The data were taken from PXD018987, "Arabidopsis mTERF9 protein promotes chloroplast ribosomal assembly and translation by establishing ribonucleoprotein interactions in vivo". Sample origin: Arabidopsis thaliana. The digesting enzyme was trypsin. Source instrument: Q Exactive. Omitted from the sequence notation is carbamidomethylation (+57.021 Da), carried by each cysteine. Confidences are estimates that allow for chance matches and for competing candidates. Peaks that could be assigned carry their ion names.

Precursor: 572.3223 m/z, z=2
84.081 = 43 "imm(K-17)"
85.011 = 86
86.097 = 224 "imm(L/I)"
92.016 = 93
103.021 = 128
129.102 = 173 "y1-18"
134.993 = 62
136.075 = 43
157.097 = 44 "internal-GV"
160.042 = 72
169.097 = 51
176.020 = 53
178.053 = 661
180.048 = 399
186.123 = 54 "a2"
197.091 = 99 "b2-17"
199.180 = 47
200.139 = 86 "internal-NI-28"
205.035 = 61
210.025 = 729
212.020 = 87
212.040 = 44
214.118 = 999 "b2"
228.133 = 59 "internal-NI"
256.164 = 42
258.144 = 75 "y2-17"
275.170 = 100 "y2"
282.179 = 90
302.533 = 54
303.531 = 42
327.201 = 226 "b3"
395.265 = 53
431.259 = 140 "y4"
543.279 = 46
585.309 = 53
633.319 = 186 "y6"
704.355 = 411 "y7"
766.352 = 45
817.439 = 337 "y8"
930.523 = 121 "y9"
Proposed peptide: VNILASDGVQK
Confidence: firm
Modified residues: none | Chemical formula: C49H86N14O17 | Calculated mass: 1142.6295 Da | Precursor error: +0.4 ppm | Bond coverage: 6 of 10 | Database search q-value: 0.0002